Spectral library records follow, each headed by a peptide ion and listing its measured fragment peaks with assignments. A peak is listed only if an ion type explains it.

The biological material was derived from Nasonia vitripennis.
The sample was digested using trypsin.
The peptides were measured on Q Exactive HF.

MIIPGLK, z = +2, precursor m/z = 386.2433
70.0657 -> 27 Imm-P
84.0811 -> 12 Imm-K-NH3
86.0968 -> 60 Imm-L/I
104.0530 -> 56 Imm-M
129.1017 -> 17 y1-H2O
130.0859 -> 7 y1-NH3
147.1124 -> 14 y1
155.0809 -> 8 internal PG
183.1485 -> 2 internal IP-CO
199.1802 -> 5 internal II-CO
211.1446 -> 2 internal IP
217.1365 -> 100 a2
227.1752 -> 2 internal II
242.1852 -> 2 y2-H2O
245.1310 -> 32 b2
260.1966 -> 6 y2
268.1653 -> 13 internal IPG
317.2176 -> 7 y3
381.2471 -> 5 internal IIPG
396.2610 -> 2 y4-H2O
414.2699 -> 79 y4
527.3546 -> 41 y5
640.4335 -> 5 y6
Estimated probability: 99%

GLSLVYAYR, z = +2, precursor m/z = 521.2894
86.0967 -> 100 Imm-L/I
136.0752 -> 15 Imm-Y
143.1174 -> 58 a2
158.0917 -> 3 y1-NH3
171.1122 -> 28 b2
173.1278 -> 21 internal LS-CO
175.1185 -> 22 y1
183.1122 -> 3 internal LS-H2O
201.1224 -> 21 internal LS
207.1118 -> 3 internal YA-CO
235.1076 -> 3 internal YA
240.1331 -> 21 b3-H2O
258.1436 -> 21 b3
300.1896 -> 3 internal SLV
321.1528 -> 6 y2-NH3
338.1805 -> 6 y2
343.2329 -> 3 a4
353.2179 -> 11 b4-H2O
371.2284 -> 4 b4
409.2177 -> 12 y3
572.2806 -> 60 y4
671.3484 -> 54 y5
784.4295 -> 14 y6
871.4644 -> 32 y7
Estimated probability: 99%

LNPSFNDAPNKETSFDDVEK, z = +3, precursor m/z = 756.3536
157.0968 -> 14 internal PS-CO
167.0811 -> 6 internal PS-H2O
185.0922 -> 14 internal PS
200.1391 -> 15 a2
211.1070 -> 35 b2-NH3
212.1034 -> 9 internal NP
228.1337 -> 56 b2
258.1437 -> 11 y2-H2O
276.1556 -> 13 y2
340.1961 -> 9 internal PNK
375.2228 -> 18 y3
446.2002 -> 7 internal NPSF
490.2510 -> 17 y4
561.2271 -> 28 internal PSFND
605.2786 -> 11 y5
632.2630 -> 17 internal PSFNDA
680.6447 -> 32 y18 3+
704.8303 -> 18 y12 2+
740.3495 -> 24 y13 2+
797.8629 -> 5 y14 2+
839.3720 -> 21 y7
854.8815 -> 19 y15 2+
919.4143 -> 5 y16-H2O 2+
928.4216 -> 31 y16 2+
940.4208 -> 34 y8
963.4272 -> 6 y17-NH3 2+
971.9330 -> 37 y17 2+
1011.4516 -> 9 y18-H2O 2+
1011.9532 -> 19 y18-NH3 2+
1020.4602 -> 100 y18 2+
1051.4446 -> 6 y9-H2O
1069.4644 -> 20 y9
1077.4836 -> 3 y19 2+
1077.9788 -> 6 y19 2+ M+1
1408.6565 -> 31 y12
1479.6863 -> 13 y13
Estimated probability: 99%

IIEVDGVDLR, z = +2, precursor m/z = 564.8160
84.0446 -> 6 Imm-E-H2O
86.0968 -> 100 Imm-L/I
102.0552 -> 13 Imm-E
175.1184 -> 11 y1
199.1799 -> 71 a2
201.1226 -> 13 internal EV-CO
215.1387 -> 11 internal IE-CO
227.1744 -> 27 b2
229.1171 -> 4 internal EV
243.1327 -> 9 internal IE
288.2019 -> 31 y2
356.2167 -> 11 b3
403.2274 -> 3 y3
559.3192 -> 17 y5
674.3452 -> 17 y6
773.4135 -> 20 y7
884.4412 -> 7 y8-H2O
902.4539 -> 43 y8
1015.5352 -> 5 y9
Estimated probability: 99%